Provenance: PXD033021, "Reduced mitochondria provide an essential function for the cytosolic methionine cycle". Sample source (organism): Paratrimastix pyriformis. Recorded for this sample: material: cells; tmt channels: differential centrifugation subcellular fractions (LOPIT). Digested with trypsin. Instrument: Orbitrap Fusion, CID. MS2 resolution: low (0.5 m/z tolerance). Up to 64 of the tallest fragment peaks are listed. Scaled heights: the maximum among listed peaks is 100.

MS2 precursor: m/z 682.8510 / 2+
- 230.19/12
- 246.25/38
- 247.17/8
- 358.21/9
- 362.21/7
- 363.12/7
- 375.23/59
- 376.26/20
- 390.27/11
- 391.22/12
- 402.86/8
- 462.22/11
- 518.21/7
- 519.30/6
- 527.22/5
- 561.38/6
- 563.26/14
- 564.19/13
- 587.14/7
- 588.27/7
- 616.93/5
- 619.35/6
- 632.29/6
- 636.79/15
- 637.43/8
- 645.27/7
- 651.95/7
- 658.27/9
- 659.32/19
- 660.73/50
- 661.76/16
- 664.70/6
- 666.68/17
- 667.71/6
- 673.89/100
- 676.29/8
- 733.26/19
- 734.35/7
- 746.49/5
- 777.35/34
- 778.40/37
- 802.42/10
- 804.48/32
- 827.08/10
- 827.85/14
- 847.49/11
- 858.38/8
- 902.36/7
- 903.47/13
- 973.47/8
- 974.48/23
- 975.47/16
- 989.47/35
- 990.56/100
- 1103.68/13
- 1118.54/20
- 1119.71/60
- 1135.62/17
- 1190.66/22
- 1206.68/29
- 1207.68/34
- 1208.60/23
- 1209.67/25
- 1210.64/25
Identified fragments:
990.56: b6+
673.89: prec-H2O++
375.23: y3+
804.48: b5+
1190.66: b8+
376.26: y3+ isotope
733.26: b4+
1103.68: b7+
390.27: b1+
847.49: y7+
358.21: y3-NH3+
973.47: b6-NH3+
362.21: a1+
518.21: b2+
734.35: b4+ isotope
619.35: b3+
632.29: y5+
561.38: y4+
746.49: y6+
Rank 1: [TMT6plex]-C[Carbamidomethyl]QTNAWISR
ID confidence: 0.99
Mods: a TMT 6/10/11-plex tag on the N-terminus and carbamidomethylation on C1; Formula: C55[13C]4H94N17[15N]O17S; Monoisotopic mass: 1363.6870 Da; Error: +0.4 ppm; Bonds covered: 8 of 8; From protein: Right handed beta helix domain-containing protein (PAPYR_5098, A0ABQ8UM34); Protein's organism: Paratrimastix pyriformis; Precursor neutral mass: 1363.687 Da; Order taken from the database: none